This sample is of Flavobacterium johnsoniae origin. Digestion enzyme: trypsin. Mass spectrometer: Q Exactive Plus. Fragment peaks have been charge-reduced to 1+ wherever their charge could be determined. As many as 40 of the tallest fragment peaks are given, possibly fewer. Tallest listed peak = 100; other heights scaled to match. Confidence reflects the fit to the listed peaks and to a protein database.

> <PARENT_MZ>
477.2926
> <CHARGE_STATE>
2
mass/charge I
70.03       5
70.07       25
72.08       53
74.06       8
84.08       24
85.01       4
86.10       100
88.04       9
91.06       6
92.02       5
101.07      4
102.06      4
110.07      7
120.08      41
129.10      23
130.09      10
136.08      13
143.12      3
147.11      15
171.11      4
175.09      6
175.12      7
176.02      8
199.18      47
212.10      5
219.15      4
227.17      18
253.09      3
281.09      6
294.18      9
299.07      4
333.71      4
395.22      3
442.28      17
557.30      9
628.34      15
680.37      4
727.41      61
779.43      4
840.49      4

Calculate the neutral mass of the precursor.
Take the m/z, subtract 1.00728, multiply what remains by 2, and you get 952.571 Da.

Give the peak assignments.
y1 +R at 175.12, y4 +IGP at 442.28, y5 +D at 557.30, y6 +A at 628.34, y7 +V at 727.41, y8 +I at 840.49, b2 +LI at 227.17, a2 at 199.18, internal VA-CO at 143.12, internal VA at 171.11, imm. P at 70.07, imm. V at 72.08, imm. L/I at 86.10, imm. D at 88.04

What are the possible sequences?
LIVADIGPR (high, 99%)

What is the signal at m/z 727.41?
Ion y7 is the peak at m/z 727.41: the last 7 residues (VADIGPR), charge 1+.